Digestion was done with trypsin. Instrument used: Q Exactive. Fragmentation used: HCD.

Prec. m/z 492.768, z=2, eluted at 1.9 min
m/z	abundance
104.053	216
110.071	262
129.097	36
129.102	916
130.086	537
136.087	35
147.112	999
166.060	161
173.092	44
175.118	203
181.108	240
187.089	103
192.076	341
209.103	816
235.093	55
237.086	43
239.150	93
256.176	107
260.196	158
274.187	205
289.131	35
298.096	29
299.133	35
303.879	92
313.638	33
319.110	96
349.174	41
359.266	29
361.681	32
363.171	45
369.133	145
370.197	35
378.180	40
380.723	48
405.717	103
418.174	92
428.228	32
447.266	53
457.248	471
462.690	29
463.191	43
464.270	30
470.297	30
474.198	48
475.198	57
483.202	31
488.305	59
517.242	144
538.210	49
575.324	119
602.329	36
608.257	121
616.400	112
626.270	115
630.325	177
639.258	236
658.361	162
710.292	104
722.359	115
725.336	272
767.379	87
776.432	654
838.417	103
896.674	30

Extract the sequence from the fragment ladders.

The precursor m/z of 492.768 at charge 2+ translates to a neutral mass of 983.521 Da.

y series read C-terminus first; origin at water plus a proton (19.018):
y1 147.112: +128.094 = K
y2 260.196: +113.084 = L/I
y3 359.266: +99.070 = V
y4 488.305: +129.039 = E
y5 616.400: +128.095 = K
y6 776.432: +160.032 = C(+57.02)
The whole peptide (MH+) lies 208.10 above the last y ion, matching a gap, perhaps A + H

b series (read from the N-terminus; start 1.007, a proton):
b2 209.103: +208.096 = a gap, perhaps A + H
b3 369.133: +160.030 = C(+57.02)
b5 626.270: +257.137 = a gap, perhaps E + K, or R + T
b6 725.336: +99.066 = V
b7 838.417: +113.081 = L/I
Mass difference, last b ion to MH+ minus H2O: 128.10 = K

Reading, N- to C-terminus: [208.096]C(cam)KEVLK (unresolved stretches are given as masses). I and L are not distinguished.

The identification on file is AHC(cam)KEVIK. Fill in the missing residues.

208.096: AH, 208.096 by calculation
The peptide's calculated mass is 983.522 Da.

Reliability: almost certain, 99%
Peaks accounted for: imm H = 110.07; y1-18 = 129.10; y1-17 = 130.09; y1 = 147.11; a2 = 181.11; b2 = 209.10; y2 = 260.20; internal-C(cam)K = 289.13; internal-HC(cam) = 298.10; b5^2+ = 313.64; y3 = 359.27; b6^2+ = 363.17; b3 = 369.13; internal-C(cam)KE = 418.17; y7^2+ = 457.25; y4-18 = 470.30; y4 = 488.31; internal-C(cam)KEV = 517.24; b5-18 = 608.26; y5 = 616.40; b5 = 626.27; b6 = 725.34; y6 = 776.43; b7 = 838.42